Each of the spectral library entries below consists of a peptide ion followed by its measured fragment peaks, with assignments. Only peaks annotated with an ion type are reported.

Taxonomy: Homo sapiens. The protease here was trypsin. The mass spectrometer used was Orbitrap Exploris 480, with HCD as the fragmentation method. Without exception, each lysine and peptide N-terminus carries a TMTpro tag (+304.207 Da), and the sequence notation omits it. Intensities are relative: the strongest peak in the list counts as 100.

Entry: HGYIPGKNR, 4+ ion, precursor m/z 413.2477
110.071 83 Imm-H
112.087 16 Imm-R-17
136.076 100 Imm-Y
158.093 13 y1-17
175.119 67 y1
221.640 61 b1(2+)
250.151 30 b2(2+)
305.215 44 whole tag
331.683 5 b3(2+)
389.747 9 y4(2+)
438.273 34 y5(2+)
442.273 16 b1
494.815 4 y6(2+)
499.294 49 b2
634.363 13 a3
662.357 16 b3
875.539 6 y5
Match confidence: near certain, 98%

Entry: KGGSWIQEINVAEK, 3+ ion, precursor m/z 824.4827
159.092 14 Imm-W
305.215 94 whole tag
451.320 100 y1
469.799 23 b4(2+)
562.349 20 y2-18
562.839 66 b5(2+)
580.363 43 y2
619.378 63 b6(2+)
651.399 87 y3
683.411 75 b7(2+)
737.521 14 b1
747.931 97 b8(2+)
750.469 25 y4
864.514 30 y5
1106.643 17 y7
1237.759 18 b6
Match confidence: near certain, 99%

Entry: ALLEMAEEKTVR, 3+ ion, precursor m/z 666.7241
158.092 12 y1-17
175.119 100 y1
274.188 10 y2
305.214 75 whole tag
376.252 56 b1
489.335 42 b2
602.420 19 b3
731.461 40 b4
1065.622 10 y6
1136.659 12 y7
1267.700 24 y8
1396.744 20 y9
1509.826 19 y10
Match confidence: near certain, 99%

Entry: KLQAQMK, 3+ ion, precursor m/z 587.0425
305.215 100 whole tag
369.262 34 b1(2+)
425.803 18 b2(2+)
451.320 72 y1
489.833 45 b3(2+)
525.352 21 b4(2+)
582.357 38 y2
589.378 17 b5(2+)
693.392 24 y3-17
710.419 33 y3
737.516 21 b1
781.457 52 y4
892.482 16 y5-17
909.515 20 y5
1022.592 29 y6
Match confidence: near certain, 99%

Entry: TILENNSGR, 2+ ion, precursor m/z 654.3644
112.087 19 Imm-R-17
158.092 28 y1-17
175.119 100 y1
215.114 5 y2-17
305.215 43 whole tag
319.173 8 y3
406.263 15 b1
416.189 7 y4-17
519.347 14 b2
530.231 8 y5-17
547.258 20 y5
632.431 11 b3
761.472 8 b4
789.387 7 y7
902.470 9 y8
Match confidence: near certain, 99%